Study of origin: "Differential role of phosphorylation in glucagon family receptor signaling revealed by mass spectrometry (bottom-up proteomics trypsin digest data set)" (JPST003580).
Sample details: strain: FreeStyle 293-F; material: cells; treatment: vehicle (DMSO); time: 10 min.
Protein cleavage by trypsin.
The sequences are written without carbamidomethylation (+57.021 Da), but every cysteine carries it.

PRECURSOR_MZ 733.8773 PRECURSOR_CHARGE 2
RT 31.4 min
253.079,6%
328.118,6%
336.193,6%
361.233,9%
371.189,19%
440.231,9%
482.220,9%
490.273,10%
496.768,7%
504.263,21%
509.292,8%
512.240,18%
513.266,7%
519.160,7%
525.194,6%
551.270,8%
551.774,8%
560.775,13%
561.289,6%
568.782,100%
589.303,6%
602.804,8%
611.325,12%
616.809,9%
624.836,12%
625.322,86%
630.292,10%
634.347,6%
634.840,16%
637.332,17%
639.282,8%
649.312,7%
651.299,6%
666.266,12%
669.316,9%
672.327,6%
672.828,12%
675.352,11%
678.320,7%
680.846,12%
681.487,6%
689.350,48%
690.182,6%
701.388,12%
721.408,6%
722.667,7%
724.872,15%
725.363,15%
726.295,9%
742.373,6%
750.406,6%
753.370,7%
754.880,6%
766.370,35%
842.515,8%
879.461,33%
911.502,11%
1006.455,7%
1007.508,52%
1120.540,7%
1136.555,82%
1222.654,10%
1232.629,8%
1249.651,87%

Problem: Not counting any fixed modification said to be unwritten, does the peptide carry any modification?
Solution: Nope.

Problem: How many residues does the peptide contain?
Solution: Residue count: 12.

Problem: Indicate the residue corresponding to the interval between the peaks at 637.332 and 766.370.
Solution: Measured gap 129.038 versus residue mass 129.043: a match to glutamate (E).

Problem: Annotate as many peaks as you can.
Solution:
- 701.388: y6
- 637.332: b5
- 766.370: b6 +E
- 879.461: b7 +I
- 440.231: b7 2+
- 1007.508: b8 +Q
- 504.263: b8 2+
- 1136.555: b9 +E
- 568.782: b9 2+
- 1249.651: b10 +L
- 625.322: b10 2+
- 689.350: b11 2+ +Q
- 361.233: b3-H2O
- 490.273: b4-H2O
- 1232.629: b10-NH3
- 616.809: b10-NH3 2+
- 680.846: b11-NH3 2+
- 724.872: parent-H2O 2+
- 725.363: parent-NH3 2+
- 371.189: internal-EIQ
- 525.194: internal-HEEE

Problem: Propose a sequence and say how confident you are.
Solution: KLHEEEIQELQA
Confidence: very strong
Runners-up: none found